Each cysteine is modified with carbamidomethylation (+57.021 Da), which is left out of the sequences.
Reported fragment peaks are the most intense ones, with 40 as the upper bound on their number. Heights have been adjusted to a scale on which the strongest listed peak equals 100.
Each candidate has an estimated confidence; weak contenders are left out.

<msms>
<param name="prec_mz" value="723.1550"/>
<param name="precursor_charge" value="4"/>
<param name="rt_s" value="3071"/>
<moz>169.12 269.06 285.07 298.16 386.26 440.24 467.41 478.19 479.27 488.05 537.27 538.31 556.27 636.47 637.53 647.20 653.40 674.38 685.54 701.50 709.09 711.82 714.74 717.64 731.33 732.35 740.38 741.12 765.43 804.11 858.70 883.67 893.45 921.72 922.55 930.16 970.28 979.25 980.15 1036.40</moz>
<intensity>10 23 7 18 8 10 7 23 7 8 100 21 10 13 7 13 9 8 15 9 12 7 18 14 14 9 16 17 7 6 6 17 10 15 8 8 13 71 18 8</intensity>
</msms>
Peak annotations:
- 440.24: y4+
- 537.27: y5+
- 269.06: y5++
- 636.47: y6+
- 765.43: y7+
- 467.41: y9++
- 883.67: y26+++
- 653.40: b6+
- 740.38: b14++
- 921.72: b18++
- 979.25: b19++
- 685.54: b20+++
- 731.33: b14-H2O++
- 970.28: b19-H2O++
- 538.31: y5+ iso1
First choice: QLQVALKRPSSAVTPPPADPAEVPPPAR
Certainty: 90%
Other candidates: nothing close
PTMs: none; Molecular formula: C129H213N37O38; Share of listed intensity explained: 57%; Species: Methylorubrum extorquens

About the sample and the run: In terms of species, the sample is from Methylorubrum extorquens PA1. The proteins had been digested by trypsin. For these measurements the instrument was Orbitrap Fusion and fragmentation was done by HCD. Expect fragment mass errors of up to 0.5 m/z.